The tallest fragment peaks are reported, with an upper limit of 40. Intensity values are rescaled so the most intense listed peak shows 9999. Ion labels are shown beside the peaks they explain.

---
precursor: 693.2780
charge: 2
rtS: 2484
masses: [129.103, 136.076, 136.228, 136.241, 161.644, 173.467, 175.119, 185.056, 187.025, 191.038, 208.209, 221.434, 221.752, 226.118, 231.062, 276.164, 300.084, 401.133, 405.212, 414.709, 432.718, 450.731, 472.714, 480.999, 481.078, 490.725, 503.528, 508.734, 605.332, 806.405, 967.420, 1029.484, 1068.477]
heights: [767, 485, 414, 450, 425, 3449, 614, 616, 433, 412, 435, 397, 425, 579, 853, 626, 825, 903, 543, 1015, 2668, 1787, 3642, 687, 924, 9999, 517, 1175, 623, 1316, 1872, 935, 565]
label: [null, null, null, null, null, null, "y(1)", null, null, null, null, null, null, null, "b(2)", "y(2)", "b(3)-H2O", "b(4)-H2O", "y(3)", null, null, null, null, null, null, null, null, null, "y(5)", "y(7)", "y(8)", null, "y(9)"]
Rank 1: DDSTC(+58.01)NSTVETR 99%
Modifications: carboxymethylation on C5
Chemical formula: C51H84N16O27S
Calculated monoisotopic mass: 1384.5413 Da
Intensity explained: 21%
Cleavages seen: 8 of 11
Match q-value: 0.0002
From protein: Sp110 nuclear body protein (SP110, Q9HB58)
Location: 323-334
Precursor neutral mass: 1384.541 Da
Stretches of unproven order: N6-S7, T8-V9

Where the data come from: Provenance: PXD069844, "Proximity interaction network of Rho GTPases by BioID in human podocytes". The analysed material came from Homo sapiens. Protein cleavage by trypsin. Spectra were acquired on Orbitrap Fusion.